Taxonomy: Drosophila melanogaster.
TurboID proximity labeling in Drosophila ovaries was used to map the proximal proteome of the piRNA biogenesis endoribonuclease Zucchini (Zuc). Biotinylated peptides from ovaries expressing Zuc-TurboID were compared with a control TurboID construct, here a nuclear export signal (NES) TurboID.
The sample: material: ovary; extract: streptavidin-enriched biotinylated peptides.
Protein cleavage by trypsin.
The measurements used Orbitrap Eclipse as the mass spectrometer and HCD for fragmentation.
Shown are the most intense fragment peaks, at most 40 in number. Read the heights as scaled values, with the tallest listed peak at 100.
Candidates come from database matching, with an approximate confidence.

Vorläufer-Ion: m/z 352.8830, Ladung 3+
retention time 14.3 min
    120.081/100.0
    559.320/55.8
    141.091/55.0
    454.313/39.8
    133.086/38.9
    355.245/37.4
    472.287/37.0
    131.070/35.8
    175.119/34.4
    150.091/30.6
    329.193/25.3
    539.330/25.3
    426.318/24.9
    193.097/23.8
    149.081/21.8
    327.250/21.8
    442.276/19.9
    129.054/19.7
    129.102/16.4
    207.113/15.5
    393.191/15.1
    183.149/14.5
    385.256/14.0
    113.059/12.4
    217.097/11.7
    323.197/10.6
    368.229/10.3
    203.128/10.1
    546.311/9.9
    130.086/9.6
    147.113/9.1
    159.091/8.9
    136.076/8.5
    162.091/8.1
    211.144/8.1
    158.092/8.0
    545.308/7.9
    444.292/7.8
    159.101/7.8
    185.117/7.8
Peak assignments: y1 +R at 175.119; y3 +AM[+15.9949] at 393.191; b3 +RVV at 355.245; b4 +V at 454.313; y1-NH3 at 158.092; y3-CH4SO at 329.193; y4-CH4SO at 442.276; y5-CH4SO at 539.330; b2-NH3²⁺ at 120.081; a3 at 327.250; a4 at 426.318
Putative peptide: RVVVPIAM[+15.9949]R (confidence 0.95)
Mass error: -0.2 ppm; Explained intensity: 40%; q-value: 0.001; From protein: Large ribosomal subunit protein uL13 (RpL13A, Q9VNE9); Protein's organism: Drosophila melanogaster; Residues the ladder does not order: R1-V3, P5-I6, A7-M8